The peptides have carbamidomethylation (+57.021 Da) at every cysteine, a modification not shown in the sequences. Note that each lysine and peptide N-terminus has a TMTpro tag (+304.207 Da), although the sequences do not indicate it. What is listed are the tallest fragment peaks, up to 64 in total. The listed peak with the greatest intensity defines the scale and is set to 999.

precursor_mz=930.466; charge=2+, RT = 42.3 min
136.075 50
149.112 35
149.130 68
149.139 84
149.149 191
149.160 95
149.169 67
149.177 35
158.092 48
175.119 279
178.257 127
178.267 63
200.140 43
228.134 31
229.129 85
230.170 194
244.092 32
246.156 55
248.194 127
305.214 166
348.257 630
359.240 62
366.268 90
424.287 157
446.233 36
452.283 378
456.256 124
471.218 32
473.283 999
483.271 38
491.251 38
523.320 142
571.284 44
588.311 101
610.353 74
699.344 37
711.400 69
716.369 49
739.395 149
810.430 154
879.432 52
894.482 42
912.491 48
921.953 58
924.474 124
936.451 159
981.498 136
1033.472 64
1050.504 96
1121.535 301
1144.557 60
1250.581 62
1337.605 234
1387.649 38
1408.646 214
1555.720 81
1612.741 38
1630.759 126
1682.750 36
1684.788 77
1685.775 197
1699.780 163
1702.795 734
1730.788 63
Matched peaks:
175.12: y1 +R
246.16: y2 +A
359.24: y3 +I
473.28: y4 +N
588.31: y5 +D
716.37: y6 +Q
879.43: y7 +Y
936.45: y8 +G
1050.50: y9 +N
1121.54: y10 +A
1250.58: y11 +E
1337.61: y12 +S
1408.65: y13 +A
452.28: b1 +F
523.32: b2 +A
610.35: b3 +S
739.40: b4 +E
810.43: b5 +A
924.47: b6 +N
981.50: b7 +G
1144.56: b8 +Y
1387.65: b10 +QD
158.09: y1-NH3
229.13: y2-NH3
456.26: y4-NH3
571.28: y5-NH3
699.34: y6-NH3
1033.47: y9-NH3
424.29: a1
711.40: a4
921.95: precursor-NH3^2
200.14: int. NI-CO
228.13: int. NI
244.09: int. QD
471.22: int. QDNI
136.08: imm Y
305.21: whole tag
Match: FASEANGYQDNIAR - high
Mods: only the fixed ones; Molecular formula: C74[13C]7H123N21[15N]2O27; Monoisotopic mass: 1858.9134 Da; Protein match: Desmin (Des, P31001)

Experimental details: The sample material stems from Mus musculus. Sample conditions: material: heart. Peptides were generated by digestion with trypsin. Recorded with HCD fragmentation (instrument: Orbitrap Fusion Lumos).